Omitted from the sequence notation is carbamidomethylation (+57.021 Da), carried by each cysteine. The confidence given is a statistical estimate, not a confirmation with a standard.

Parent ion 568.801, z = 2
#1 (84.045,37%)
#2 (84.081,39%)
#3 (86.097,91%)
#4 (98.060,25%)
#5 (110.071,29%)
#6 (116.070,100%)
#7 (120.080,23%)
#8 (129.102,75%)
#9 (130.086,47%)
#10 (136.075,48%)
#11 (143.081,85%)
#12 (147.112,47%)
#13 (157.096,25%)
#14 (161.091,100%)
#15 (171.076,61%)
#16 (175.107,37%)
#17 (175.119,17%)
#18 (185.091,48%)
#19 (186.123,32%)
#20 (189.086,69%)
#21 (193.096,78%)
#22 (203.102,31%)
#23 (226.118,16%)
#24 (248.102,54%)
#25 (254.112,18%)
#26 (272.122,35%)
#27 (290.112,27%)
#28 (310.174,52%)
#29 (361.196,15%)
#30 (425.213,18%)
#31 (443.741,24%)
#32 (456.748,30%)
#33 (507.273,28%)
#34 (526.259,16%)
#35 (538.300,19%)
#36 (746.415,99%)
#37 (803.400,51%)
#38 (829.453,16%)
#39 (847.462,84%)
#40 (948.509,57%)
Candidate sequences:
1. STTTGH[Oxidation]LIYK [favoured, 70%]
What each peak is:
#1 (84.045,37%) = ?
#2 (84.081,39%) = imm K-NH3
#3 (86.097,91%) = imm L/I
#4 (98.060,25%) = ?
#5 (110.071,29%) = imm H
#6 (116.070,100%) = ?
#7 (120.080,23%) = ?
#8 (129.102,75%) = y1-H2O
#9 (130.086,47%) = y1-NH3
#10 (136.075,48%) = imm Y
#11 (143.081,85%) = ?
#12 (147.112,47%) = y1
#13 (157.096,25%) = ?
#14 (161.091,100%) = a2
#15 (171.076,61%) = b2-H2O
#16 (175.107,37%) = internal TT-CO
#17 (175.119,17%) = ?
#18 (185.091,48%) = internal TT-H2O
#19 (186.123,32%) = ?
#20 (189.086,69%) = b2
#21 (193.096,78%) = ?
#22 (203.102,31%) = internal TT
#23 (226.118,16%) = ?
#24 (248.102,54%) = ?
#25 (254.112,18%) = ?
#26 (272.122,35%) = b3-H2O
#27 (290.112,27%) = ?
#28 (310.174,52%) = y2
#29 (361.196,15%) = ?
#30 (425.213,18%) = internal TGH[Oxidation]L
#31 (443.741,24%) = ?
#32 (456.748,30%) = ?
#33 (507.273,28%) = ?
#34 (526.259,16%) = ?
#35 (538.300,19%) = ?
#36 (746.415,99%) = y6
#37 (803.400,51%) = ?
#38 (829.453,16%) = y7-H2O
#39 (847.462,84%) = y7
#40 (948.509,57%) = y8

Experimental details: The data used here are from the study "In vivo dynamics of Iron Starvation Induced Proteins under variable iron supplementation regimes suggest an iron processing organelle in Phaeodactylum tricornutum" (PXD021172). Sample origin: Phaeodactylum tricornutum. Experimental condition: material: cells. The protease here was trypsin. What were the spectra measured on? Q Exactive Plus.